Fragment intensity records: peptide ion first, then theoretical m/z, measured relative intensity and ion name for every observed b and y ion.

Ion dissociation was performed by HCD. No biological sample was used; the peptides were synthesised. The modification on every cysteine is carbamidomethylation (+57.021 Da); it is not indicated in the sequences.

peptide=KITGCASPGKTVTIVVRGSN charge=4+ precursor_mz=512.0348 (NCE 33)
133.061,26.9 [y1]
242.186,5.8 [b2]
266.646,6.4 [y5^2]
277.114,2.3 [y3]
280.647,4.8 [b5^2]
316.180,14.5 [y6^2]
343.234,5.0 [b3]
359.681,9.3 [b7^2]
372.722,1.4 [y7^2]
400.255,4.4 [b4]
433.215,17.7 [y4]
443.261,6.2 [y13^3]
500.766,2.4 [b10^2]
523.304,1.0 [y10^2]
532.284,95.0 [y5]
551.290,8.5 [b11^2]
560.286,20.5 [b5]
587.351,5.9 [y11^2]
600.824,8.7 [b12^2]
601.984,2.5 [y18^3]
615.862,4.2 [y12^2]
631.352,100.0 [y6]
638.359,3.1 [b19^3]
651.348,12.0 [b13^2]
664.388,35.6 [y13^2]
707.890,8.1 [b14^2]
707.904,8.1 [y14^2]
718.355,23.7 [b7]
743.423,2.4 [y15^2]
744.436,18.3 [y7]
815.408,1.4 [b8]
845.484,16.9 [y8]
872.429,4.0 [b9]
944.552,6.9 [y9]
1000.524,2.5 [b10]
1045.600,9.6 [y10]
1101.572,1.9 [b11]

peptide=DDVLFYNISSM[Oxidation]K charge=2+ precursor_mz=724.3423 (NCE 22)
147.113,2.7 [y1]
231.061,11.3 [b2]
294.148,3.0 [y2]
330.130,91.5 [b3]
381.180,18.0 [y3]
429.705,0.6 [y7^2]
443.214,46.1 [b4]
468.212,26.1 [y4]
503.239,4.0 [y8^2]
559.781,14.1 [y9^2]
581.296,7.4 [y5]
590.282,23.3 [b5]
609.315,9.5 [y10^2]
695.339,29.2 [y6]
753.345,7.5 [b6]
858.403,72.9 [y7]
867.388,3.1 [b7]
980.472,9.9 [b8]
1005.471,100.0 [y8]
1067.504,4.7 [b9]
1118.555,47.2 [y9]
1217.623,2.3 [y10]
1301.572,0.3 [b11]

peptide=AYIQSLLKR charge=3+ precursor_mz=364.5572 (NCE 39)
175.119,95.4 [y1]
235.108,8.5 [b2]
265.195,3.9 [y4^2]
303.214,27.2 [y2]
308.711,6.2 [y5^2]
416.298,37.6 [y3]
529.382,21.1 [y4]
616.414,100.0 [y5]
744.473,64.8 [y6]
857.557,4.1 [y7]

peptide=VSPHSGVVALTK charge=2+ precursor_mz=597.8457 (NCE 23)
147.113,1.0 [y1]
187.108,2.2 [b2]
248.160,3.0 [y2]
361.245,0.5 [y3]
421.219,3.2 [b4]
432.282,0.5 [y4]
456.269,9.1 [y9^2]
504.795,100.0 [y10^2]
508.251,2.3 [b5]
531.350,0.6 [y5]
548.311,13.8 [y11^2]
687.440,4.2 [y7]
763.410,1.0 [b8]
774.472,9.8 [y8]
834.447,0.6 [b9]
911.531,3.4 [y9]
947.531,2.0 [b10]
1008.584,5.2 [y10]
1048.579,2.3 [b11]

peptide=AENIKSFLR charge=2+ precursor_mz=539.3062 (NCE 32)
175.119,16.2 [y1]
201.087,36.6 [b2]
288.203,3.7 [y2]
315.130,61.0 [b3]
325.703,4.9 [y5^2]
382.245,5.1 [y6^2]
428.214,6.4 [b4]
435.271,10.3 [y3]
439.266,43.9 [y7^2]
503.788,19.4 [y8^2]
522.303,72.9 [y4]
556.309,0.5 [b5]
643.341,2.1 [b6]
650.398,100.0 [y5]
763.482,23.9 [y6]
790.409,0.9 [b7]
877.525,30.5 [y7]
903.493,1.1 [b8]
1006.568,1.5 [y8]